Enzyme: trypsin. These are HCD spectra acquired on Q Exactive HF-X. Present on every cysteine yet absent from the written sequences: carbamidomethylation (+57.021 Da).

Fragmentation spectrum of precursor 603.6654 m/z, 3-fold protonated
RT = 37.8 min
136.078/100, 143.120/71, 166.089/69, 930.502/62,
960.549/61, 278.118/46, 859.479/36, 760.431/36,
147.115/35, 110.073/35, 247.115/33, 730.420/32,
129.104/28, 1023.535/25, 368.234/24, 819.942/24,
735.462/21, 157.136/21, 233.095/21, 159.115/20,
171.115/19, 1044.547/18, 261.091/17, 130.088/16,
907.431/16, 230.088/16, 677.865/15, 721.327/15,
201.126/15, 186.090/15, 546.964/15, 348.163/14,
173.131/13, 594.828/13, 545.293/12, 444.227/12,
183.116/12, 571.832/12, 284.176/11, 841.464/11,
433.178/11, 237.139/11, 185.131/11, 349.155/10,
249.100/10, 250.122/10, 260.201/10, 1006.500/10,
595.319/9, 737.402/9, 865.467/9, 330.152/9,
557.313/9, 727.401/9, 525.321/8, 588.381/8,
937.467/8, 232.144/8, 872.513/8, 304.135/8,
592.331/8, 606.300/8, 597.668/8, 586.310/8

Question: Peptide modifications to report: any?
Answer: No, none.

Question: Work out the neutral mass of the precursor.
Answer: (m/z − 1.00728) × 3 = 1807.974 Da.

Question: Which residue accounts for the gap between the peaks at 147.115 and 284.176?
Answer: Delta = 137.061; match: histidine (H) (residue mass 137.059).

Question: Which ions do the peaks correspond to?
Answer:
- y_1 +K, 147.12
- y_2 +H, 284.18
- y_4 +IQ, 525.32
- y_6 +PL, 735.46
- y_6(2+), 368.23
- y_11(2+), 677.87
- y_12(2+) +V, 727.40
- y_14(2+) +GQ, 819.94
- y_14(3+), 546.96
- b_2 +GI, 171.12
- b_6, 592.33
- b_9 +VMD, 937.47
- y_1-H2O, 129.10
- y_1-NH3, 130.09
- a_2, 143.12
- precursor-H2O(3+), 597.67
- imm(H), 110.07

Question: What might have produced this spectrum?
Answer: GIGQVHVMDHPLIQHK
Probability correct: 99%
Likely co-fragmented peptide: VM[+15.9949]TVGDTQLVK (2+, m/z 603.83): b_2 247.12, b_3 348.16, y_5 588.38, y_7 760.43, y_9 960.55